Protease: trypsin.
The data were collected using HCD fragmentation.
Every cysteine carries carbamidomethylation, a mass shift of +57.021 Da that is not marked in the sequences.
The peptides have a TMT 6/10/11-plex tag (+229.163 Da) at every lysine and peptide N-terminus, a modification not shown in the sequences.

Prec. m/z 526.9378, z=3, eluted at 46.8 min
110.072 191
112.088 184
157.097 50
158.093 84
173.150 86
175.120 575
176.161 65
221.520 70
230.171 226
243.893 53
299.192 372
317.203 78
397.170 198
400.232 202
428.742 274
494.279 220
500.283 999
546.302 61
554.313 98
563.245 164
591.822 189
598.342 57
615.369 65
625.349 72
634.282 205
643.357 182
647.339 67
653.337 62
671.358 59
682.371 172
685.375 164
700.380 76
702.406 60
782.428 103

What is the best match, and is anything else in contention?
S[Phospho]PSAAGPSGGGLRR
Posterior probability: 99%

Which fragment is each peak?
112.088 -> immonium R-NH3, 158.093 -> y(1)-NH3+, 175.120 -> y(1)+, 230.171 -> whole tag, 397.170 -> b(1)+, 400.232 -> y(8)++, 428.742 -> y(9)++, 494.279 -> precursor-H3PO4+++, 554.313 -> b(4)-H3PO4+, 563.245 -> b(3)-H2O+, 591.822 -> y(13)++, 598.342 -> y(6)-NH3+, 615.369 -> y(6)+, 625.349 -> b(5)-H3PO4+, 634.282 -> b(4)-H2O+, 682.371 -> b(6)-H3PO4+, 685.375 -> y(7)-NH3+, 702.406 -> y(7)+, 782.428 -> y(8)-NH3+

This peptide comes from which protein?
Sphingosine 1-phosphate receptor 5 (S1pr5, Q91X56), residues 340 to 353.